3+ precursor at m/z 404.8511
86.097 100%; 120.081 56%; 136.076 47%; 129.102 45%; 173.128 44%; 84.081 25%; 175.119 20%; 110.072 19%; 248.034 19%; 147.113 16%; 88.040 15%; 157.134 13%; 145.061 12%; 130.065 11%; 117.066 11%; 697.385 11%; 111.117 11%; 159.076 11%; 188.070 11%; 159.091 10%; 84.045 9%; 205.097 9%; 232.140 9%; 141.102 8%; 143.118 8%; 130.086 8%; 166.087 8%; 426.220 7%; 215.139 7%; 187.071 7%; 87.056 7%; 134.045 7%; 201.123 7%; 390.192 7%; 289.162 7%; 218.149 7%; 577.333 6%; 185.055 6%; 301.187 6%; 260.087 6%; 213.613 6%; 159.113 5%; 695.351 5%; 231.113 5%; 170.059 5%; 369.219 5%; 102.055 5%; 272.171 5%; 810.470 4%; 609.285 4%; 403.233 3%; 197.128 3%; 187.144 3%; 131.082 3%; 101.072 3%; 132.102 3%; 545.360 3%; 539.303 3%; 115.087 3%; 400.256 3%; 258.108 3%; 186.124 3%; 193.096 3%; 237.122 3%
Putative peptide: DNWEELHNR
Estimated probability: 95%
Alternatives: -
PTMs: none
Chemical formula: C51H73N17O18
Cleavages seen: 4 of 8
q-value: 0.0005
From protein: Puromycin-sensitive aminopeptidase (Npepps, Q11011)
Protein positions: 834-842
Protein's organism: Mus musculus
Ion assignments:
86.097 100% L/I immonium; 120.081 56% ?; 136.076 47% ?; 129.102 45% ?; 173.128 44% ?; 84.081 25% ?; 175.119 20% y1+; 110.072 19% H immonium; 248.034 19% ?; 147.113 16% ?; 88.040 15% a1+; 157.134 13% ?; 145.061 12% ?; 130.065 11% ?; 117.066 11% ?; 697.385 11% ?; 111.117 11% ?; 159.076 11% ?; 188.070 11% ?; 159.091 10% W immonium; 84.045 9% E-H2O immonium; 205.097 9% y3-NH3++; 232.140 9% ?; 141.102 8% ?; 143.118 8% ?; 130.086 8% ?; 166.087 8% ?; 426.220 7% y3+; 215.139 7% ?; 187.071 7% ?; 87.056 7% N immonium; 134.045 7% ?; 201.123 7% ?; 390.192 7% y6-H2O++; 289.162 7% y2+; 218.149 7% ?; 577.333 6% ?; 185.055 6% ?; 301.187 6% ?; 260.087 6% ?; 213.613 6% y3++; 159.113 5% ?; 695.351 5% ?; 231.113 5% ?; 170.059 5% ?; 369.219 5% ?; 102.055 5% E immonium; 272.171 5% ?; 810.470 4% ?; 609.285 4% ?; 403.233 3% ?; 197.128 3% ?; 187.144 3% ?; 131.082 3% ?; 101.072 3% ?; 132.102 3% ?; 545.360 3% ?; 539.303 3% y4+; 115.087 3% ?; 400.256 3% ?; 258.108 3% ?; 186.124 3% ?; 193.096 3% ?; 237.122 3% ?

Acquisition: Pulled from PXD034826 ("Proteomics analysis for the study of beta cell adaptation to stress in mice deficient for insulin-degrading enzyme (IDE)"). Sample from Mus musculus. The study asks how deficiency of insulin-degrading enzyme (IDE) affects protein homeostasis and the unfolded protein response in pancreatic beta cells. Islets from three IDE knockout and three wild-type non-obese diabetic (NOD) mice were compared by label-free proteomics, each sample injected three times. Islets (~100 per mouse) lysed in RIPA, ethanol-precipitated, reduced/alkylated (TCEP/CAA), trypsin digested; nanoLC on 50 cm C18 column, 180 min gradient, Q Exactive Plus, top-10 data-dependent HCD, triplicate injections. Sample details: strain: NOD; material: pancreatic islets. Proteins were proteolysed with trypsin. Charge deconvolution was applied to those fragments whose charge was readable.